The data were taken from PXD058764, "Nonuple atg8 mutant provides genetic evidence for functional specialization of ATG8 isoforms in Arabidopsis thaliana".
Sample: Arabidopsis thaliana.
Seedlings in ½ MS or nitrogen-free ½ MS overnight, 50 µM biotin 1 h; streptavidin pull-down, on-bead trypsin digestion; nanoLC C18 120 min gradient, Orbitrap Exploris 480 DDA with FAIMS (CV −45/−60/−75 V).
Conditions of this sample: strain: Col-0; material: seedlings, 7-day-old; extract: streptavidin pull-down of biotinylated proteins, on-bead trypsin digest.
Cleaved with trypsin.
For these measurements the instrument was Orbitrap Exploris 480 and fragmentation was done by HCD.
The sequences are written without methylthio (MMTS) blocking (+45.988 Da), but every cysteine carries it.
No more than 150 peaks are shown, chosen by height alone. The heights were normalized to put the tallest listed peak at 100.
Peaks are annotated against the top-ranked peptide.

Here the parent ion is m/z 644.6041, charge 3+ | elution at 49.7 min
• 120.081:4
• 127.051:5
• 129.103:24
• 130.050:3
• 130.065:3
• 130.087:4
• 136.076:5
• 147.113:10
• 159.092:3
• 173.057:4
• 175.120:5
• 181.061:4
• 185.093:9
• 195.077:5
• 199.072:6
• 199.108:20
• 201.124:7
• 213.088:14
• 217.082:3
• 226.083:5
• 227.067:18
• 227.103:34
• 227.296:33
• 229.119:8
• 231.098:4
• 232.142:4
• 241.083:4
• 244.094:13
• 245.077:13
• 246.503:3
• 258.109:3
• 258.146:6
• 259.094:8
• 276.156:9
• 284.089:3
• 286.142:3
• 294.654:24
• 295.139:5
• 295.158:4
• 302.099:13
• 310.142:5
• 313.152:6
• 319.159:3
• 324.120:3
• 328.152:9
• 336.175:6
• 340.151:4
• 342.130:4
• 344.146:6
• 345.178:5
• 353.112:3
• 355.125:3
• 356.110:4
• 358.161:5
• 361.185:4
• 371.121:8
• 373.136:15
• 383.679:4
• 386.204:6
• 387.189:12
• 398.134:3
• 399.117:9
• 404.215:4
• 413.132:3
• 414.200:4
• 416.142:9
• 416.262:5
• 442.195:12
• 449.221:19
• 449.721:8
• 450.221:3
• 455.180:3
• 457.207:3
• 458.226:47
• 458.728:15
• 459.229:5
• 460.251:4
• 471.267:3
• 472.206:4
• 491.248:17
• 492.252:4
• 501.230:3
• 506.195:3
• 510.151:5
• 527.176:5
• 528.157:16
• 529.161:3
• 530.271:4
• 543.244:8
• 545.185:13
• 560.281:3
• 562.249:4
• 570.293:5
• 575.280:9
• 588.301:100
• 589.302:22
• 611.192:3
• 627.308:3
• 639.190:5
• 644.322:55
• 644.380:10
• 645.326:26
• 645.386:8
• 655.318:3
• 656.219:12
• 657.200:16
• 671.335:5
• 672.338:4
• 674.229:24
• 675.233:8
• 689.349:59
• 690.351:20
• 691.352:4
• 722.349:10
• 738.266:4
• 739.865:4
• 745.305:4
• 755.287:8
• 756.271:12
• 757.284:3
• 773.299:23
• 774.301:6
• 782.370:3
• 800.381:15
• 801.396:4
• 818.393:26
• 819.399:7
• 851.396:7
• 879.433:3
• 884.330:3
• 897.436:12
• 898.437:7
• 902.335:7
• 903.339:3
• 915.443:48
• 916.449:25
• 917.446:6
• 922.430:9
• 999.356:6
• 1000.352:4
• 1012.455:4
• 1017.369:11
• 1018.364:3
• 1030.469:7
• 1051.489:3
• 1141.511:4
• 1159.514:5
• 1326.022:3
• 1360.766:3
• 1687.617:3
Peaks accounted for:
  129.103 y1-H2O
  130.087 y1-NH3
  147.113 y1
  173.057 b2
  185.093 internal PS
  199.108 internal TP
  201.124 internal EV-CO
  213.088 internal DP
  217.082 internal ED-CO
  226.083 internal EN-H2O
  227.067 internal ED-H2O
  227.103 internal PE
  229.119 internal EV
  231.098 internal ET
  241.083 internal EE-H2O
  244.094 internal EN
  245.077 internal ED
  258.109 internal QE
  258.146 y2-H2O
  259.094 internal EE
  276.156 y2
  284.089 b3-H2O
  286.142 y5-NH3++
  294.654 y5++
  295.139 internal PSQ-H2O
  295.158 y5++ 13C
  302.099 b3
  310.142 internal PET-H2O
  313.152 internal PSQ
  324.120 internal EDP-H2O
  328.152 internal PET
  336.175 y6-H2O++
  340.151 internal EEV-H2O
  342.130 internal EDP
  344.146 internal VED
  345.178 y6++
  355.125 internal ENE-H2O
  358.161 internal EEV
  373.136 internal ENE
  386.204 y3-H2O
  387.189 y3-NH3
  398.134 b4-H2O
  399.117 b4-NH3
  404.215 y3
  414.200 internal TPSQ
  416.142 b4
  442.195 internal PSQE
  449.221 y8-H2O++
  449.721 y8-H2O++ 13C
  450.221 y8-H2O++ 13C2
  458.226 y8++
  458.728 y8++ 13C
  459.229 y8++ 13C2
  472.206 internal NEEV
  491.248 y4
  492.252 y4 13C
  527.176 b5-H2O
  528.157 b5-NH3
  529.161 b5-NH3 13C
  545.185 b5
  570.293 y5-H2O
  588.301 y5
  589.302 y5 13C
  656.219 b6-H2O
  657.200 b6-NH3
  671.335 y6-H2O
  672.338 y6-H2O 13C
  674.229 b6
  675.233 b6 13C
  689.349 y6
  690.351 y6 13C
  691.352 y6 13C2
  745.305 a7
  755.287 b7-H2O
  756.271 b7-NH3
  773.299 b7
  774.301 b7 13C
  800.381 y7-H2O
  818.393 y7
  819.399 y7 13C
  884.330 b8-H2O
  897.436 y8-H2O
  898.437 y8-H2O 13C
  902.335 b8
  903.339 b8 13C
  915.443 y8
  916.449 y8 13C
  917.446 y8 13C2
  999.356 b9-H2O
  1000.352 b9-H2O 13C
  1012.455 y9-H2O
  1017.369 b9
  1018.364 b9 13C
  1030.469 y9
  1141.511 y10-H2O
  1159.514 y10
Proposed peptides:
1. N[Deamidated]GENEEVEDPETPSQEK: 98%
Modifications: deamidation on N1
Elemental formula: C77H118N20O38
Monoisotopic mass: 1930.7916 Da
Error: -0.6 ppm
Matched intensity: 76%
Bonds covered: 15 of 16
Order not shown by the fragments: N1-G2